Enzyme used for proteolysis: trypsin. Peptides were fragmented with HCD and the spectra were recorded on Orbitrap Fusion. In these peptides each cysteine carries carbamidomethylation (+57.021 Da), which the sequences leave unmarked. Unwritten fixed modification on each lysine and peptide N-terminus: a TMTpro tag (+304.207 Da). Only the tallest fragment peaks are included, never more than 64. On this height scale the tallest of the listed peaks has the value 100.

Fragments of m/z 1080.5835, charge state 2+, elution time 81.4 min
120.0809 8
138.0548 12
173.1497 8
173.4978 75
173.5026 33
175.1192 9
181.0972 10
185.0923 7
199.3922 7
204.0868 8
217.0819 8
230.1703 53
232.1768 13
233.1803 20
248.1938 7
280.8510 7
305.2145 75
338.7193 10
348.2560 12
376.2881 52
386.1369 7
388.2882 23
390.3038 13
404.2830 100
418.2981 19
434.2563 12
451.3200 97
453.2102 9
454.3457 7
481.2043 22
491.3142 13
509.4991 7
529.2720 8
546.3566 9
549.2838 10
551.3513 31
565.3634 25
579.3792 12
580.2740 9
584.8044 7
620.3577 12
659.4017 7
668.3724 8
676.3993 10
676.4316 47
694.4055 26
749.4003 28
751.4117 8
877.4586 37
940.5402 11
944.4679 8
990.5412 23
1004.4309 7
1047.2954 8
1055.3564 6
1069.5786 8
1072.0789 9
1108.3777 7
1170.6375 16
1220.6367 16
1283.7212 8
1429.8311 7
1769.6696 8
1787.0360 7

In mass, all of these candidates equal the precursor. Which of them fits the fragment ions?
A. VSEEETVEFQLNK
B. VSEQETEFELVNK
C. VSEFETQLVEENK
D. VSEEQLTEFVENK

VSEEQLTEFVENK, listed as D. b and y ions matched in the spectrum: 6 for A, 7 for B, 6 for C and 14 for D.

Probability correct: 99%
Identified fragments:
451.3200	y1 +K
565.3634	y2 +N
694.4055	y3 +E
940.5402	y5 +FV
1069.5786	y6 +E
1170.6375	y7 +T
1283.7212	y8 +L
404.2830	b1 +V
491.3142	b2 +S
620.3577	b3 +E
749.4003	b4 +E
877.4586	b5 +Q
990.5412	b6 +L
1220.6367	b8 +TE
676.3993	y3-H2O
376.2881	a1
1072.0789	precursor-NH3^2
217.0819	SE internal
120.0809	imm F
305.2145	whole tag